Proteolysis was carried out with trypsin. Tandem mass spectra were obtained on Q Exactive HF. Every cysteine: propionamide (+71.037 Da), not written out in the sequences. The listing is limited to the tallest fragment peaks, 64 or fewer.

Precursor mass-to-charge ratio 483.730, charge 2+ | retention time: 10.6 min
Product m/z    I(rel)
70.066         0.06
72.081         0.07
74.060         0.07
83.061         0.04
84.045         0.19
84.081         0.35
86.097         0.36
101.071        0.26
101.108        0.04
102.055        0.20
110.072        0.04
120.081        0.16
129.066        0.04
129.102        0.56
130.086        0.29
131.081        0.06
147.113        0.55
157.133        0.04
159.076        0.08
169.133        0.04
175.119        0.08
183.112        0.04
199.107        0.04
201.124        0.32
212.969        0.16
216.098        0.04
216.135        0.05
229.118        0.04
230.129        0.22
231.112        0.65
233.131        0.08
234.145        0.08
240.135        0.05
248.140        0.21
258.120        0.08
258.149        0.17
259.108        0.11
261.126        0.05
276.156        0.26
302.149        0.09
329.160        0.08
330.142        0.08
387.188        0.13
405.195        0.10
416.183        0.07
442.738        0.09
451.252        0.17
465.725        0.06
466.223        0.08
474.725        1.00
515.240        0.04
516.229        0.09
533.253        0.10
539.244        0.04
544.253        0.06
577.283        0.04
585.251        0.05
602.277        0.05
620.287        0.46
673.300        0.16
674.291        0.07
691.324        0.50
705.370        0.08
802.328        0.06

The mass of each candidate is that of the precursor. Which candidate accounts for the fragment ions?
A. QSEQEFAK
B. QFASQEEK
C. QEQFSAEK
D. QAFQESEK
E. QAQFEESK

Candidate B, QFASQEEK.

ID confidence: 99%
Ion assignments: y1 at 147.113 | y2 at 276.156 | y3 at 405.195 | y4 at 533.253 | y5 at 620.287 | y6 at 691.324 | y1-18 at 129.102 | y1-17 at 130.086 | y2-18 at 258.149 | y3-18 at 387.188 | y4-18 at 515.240 | y4-17 at 516.229 | y5-18 at 602.277 | b2-18 at 258.120 | b2-17 at 259.108 | b3-18 at 329.160 | b3-17 at 330.142 | b5-18 at 544.253 | b6-18 at 673.300 | b7-18 at 802.328 | a1 at 101.071 | a2 at 248.140 | prec-18^2 at 474.725 | AS-28 internal at 131.081 | AS internal at 159.076 | SQ internal at 216.098 | imm. E-18 at 84.045 | imm. K-17 at 84.081 | imm. K at 101.108 | imm. E at 102.055 | imm. F at 120.081